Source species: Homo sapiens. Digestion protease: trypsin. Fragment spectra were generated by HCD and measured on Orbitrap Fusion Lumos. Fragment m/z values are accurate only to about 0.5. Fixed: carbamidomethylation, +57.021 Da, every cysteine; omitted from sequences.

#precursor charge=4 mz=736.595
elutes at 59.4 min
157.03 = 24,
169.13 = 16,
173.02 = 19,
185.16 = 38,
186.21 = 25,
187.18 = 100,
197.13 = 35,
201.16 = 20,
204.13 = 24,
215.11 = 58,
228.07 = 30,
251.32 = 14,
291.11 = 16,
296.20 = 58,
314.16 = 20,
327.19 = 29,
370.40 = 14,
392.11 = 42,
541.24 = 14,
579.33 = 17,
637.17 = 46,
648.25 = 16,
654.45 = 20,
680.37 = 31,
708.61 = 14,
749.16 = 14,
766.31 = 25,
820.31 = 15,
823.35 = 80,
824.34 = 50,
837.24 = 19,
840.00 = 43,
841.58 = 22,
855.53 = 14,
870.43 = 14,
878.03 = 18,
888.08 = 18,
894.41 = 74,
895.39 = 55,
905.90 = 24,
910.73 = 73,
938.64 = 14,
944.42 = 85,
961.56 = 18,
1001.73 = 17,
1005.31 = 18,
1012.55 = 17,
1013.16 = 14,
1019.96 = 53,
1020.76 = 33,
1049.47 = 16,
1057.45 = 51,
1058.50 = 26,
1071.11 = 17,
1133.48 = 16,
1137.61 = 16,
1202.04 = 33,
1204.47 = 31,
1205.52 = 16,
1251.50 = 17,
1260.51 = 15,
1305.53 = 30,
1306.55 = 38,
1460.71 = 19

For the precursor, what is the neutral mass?
Using (m/z − 1.00728) × 4, the mass is 2942.351 Da.

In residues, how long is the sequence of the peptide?
26 residues.

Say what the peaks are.
m/z 187.18: a2+
m/z 197.13: b2-H2O+
m/z 204.13: y2+
m/z 215.11: b2+
m/z 291.11: y3+
m/z 296.20: b3-H2O+
m/z 314.16: b3+
m/z 392.11: y4+
m/z 541.24: b5+
m/z 637.17: y6+
m/z 766.31: y7+
m/z 820.31: b14++
m/z 823.35: y8+
m/z 824.34: y8+ 13C
m/z 840.00: y22+++
m/z 870.43: b15++
m/z 894.41: y9+
m/z 895.39: y9+ 13C
m/z 910.73: y24+++
m/z 944.42: b16++ or y25+++
m/z 1057.45: y10+
m/z 1058.50: y10+ 13C
m/z 1071.11: y19++
m/z 1202.04: y21++
m/z 1204.47: y11+
m/z 1205.52: y11+ 13C
m/z 1305.53: y12+

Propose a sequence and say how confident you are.
  LTVLNMMKDDEGKYTFYAGENMTSGK: 0.99

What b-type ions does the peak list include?
b2, b3, b5, b14 and b15.

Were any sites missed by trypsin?
n = 2; after K8 and K13.

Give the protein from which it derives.
Titin (TTN, Q8WZ42), residues 2589 to 2614.

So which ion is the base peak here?
The identity of the m/z 187.18 peak is a2+: the first 2 residues (LT), charge 1+, minus CO.